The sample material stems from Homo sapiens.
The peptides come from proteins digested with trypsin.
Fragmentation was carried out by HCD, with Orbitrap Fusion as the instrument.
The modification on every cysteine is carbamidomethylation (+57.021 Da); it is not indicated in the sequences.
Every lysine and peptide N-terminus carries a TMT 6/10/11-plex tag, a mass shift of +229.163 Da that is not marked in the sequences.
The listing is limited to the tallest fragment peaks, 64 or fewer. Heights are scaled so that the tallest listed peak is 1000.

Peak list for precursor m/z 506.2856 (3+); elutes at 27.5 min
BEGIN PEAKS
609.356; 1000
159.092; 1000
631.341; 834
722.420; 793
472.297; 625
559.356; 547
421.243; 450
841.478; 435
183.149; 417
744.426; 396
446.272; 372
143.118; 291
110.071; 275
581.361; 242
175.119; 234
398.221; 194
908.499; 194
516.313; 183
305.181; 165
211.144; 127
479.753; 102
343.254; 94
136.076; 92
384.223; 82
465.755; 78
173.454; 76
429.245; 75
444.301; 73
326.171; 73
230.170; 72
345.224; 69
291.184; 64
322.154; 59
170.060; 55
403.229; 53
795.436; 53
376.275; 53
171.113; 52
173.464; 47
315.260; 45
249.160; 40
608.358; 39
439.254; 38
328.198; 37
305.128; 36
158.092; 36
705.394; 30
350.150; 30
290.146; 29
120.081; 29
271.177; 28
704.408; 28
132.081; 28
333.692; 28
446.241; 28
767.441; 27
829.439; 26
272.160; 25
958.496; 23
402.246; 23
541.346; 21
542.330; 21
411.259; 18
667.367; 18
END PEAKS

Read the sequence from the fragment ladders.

Taking the precursor at m/z 506.2856 with its charge of 3+, we get a neutral mass of 1515.835 Da.

y ions read from the C-terminal end; the starting point is water plus a proton (19.018):
y1 175.119: +156.101 = R
y3 345.224: +170.105 = a gap, perhaps A + V, or G + L/I
y4 446.272: +101.048 = T
y5 559.356: +113.084 = L/I
y6 722.420: +163.064 = Y
y7 908.499: +186.079 = W
From the last y ion to the intact peptide (MH+): 608.34 = a gap, left open

b series, read from the N-terminus, starting from a proton (1.007):
b1 343.254: +342.247 = L/I with the terminal +229.16
b2 472.297: +129.043 = E
b3 609.356: +137.059 = H
b4 795.436: +186.080 = W
b5 958.496: +163.060 = Y

The steps fix LEHWYLT{170.105}R, where a mass stands for residues that they leave open. Each L may be isoleucine.

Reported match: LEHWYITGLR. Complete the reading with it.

GL weighs 170.106, for the gap of 170.105.
Peptide mass: 1515.840 Da (calculated).

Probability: 99%
Matched peaks:
609.356 b3
159.092 Imm-W
722.420 y6
472.297 b2
559.356 y5
446.272 y4
143.118 int. GL-28
110.071 Imm-H
581.361 a3
175.119 y1
398.221 b4^2+
908.499 y7
305.181 b3^2+
479.753 b5^2+
343.254 b1
136.076 Imm-Y
429.245 y4-17
444.301 a2
230.170 intact tag
345.224 y3
322.154 int. WY-28
795.436 b4
171.113 int. GL
315.260 a1
328.198 y3-17
158.092 y1-17
705.394 y6-17
350.150 int. WY
271.177 y2-17
704.408 y6-18
446.241 y7-17^2+
767.441 a4
272.160 int. ITG
958.496 b5
541.346 y5-18
542.330 y5-17